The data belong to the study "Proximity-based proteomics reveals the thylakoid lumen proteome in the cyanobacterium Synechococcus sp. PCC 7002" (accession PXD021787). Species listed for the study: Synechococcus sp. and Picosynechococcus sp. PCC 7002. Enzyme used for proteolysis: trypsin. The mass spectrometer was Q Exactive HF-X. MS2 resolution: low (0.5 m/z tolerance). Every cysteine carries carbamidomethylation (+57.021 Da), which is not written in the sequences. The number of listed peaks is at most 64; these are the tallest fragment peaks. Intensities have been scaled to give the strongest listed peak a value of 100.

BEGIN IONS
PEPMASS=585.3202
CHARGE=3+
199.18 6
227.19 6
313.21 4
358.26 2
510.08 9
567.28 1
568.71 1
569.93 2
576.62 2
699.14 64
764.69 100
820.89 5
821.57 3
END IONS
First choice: ILMPEDWIGWPLRK
How sure: very likely, 90%
Precursor error: +0.1 ppm | Matched intensity: 63% | Backbone bonds with an ion: 3 of 13 | Source protein: NAD(P)H-quinone oxidoreductase subunit J (ndhJ, Q8KX38) | Position in protein: 147-160
Assigned peaks:
m/z 199.18: a2
m/z 227.19: b2
m/z 358.26: b3
m/z 510.08: y12+++
m/z 576.62: y9-H2O++
m/z 764.69: y12++
m/z 820.89: y13++